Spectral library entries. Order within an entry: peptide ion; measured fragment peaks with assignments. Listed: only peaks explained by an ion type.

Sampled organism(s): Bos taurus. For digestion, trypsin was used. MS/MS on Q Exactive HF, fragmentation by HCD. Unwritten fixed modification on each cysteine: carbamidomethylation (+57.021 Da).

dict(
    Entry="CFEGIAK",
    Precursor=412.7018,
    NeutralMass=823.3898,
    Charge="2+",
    mz_array=np.array([120.081,129.102,130.086,133.043,147.113,201.122,218.152,280.112,308.107,388.254,404.189,500.280,517.296,664.365]),
    intensity_array=np.array([65,93,23,32,51,26,17,100,22,31,44,15,61,14]),
    assignment=["imm. F","y1-H2O","y1-NH3","a1","y1","y2-NH3","y2","a2","b2","y4","precursor-NH3^2+","y5-NH3","y5","y6"]
)
Posterior probability: 95%

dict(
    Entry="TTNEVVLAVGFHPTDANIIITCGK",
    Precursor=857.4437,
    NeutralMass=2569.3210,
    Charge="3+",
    mz_array=np.array([110.071,120.081,129.101,130.085,175.106,185.091,203.102,204.135,343.160,364.162,446.186,465.211,545.253,578.298,691.374,720.361,725.380,828.432,907.470,927.498,964.005,1013.539,1302.671,1439.728]),
    intensity_array=np.array([56,35,27,25,29,23,29,26,34,31,53,78,21,40,22,24,24,21,37,30,45,54,100,23]),
    assignment=["imm. H","imm. F","y1-H2O","y1-NH3","a2","b2-H2O","b2","y2","internal-NEV","y3","b4","y4","b5","y5","y6","y13^2+","b14-NH3^2+","b8","y17^2+","b9","y18^2+","y19^2+","y12","y13"]
)
Posterior probability: 99%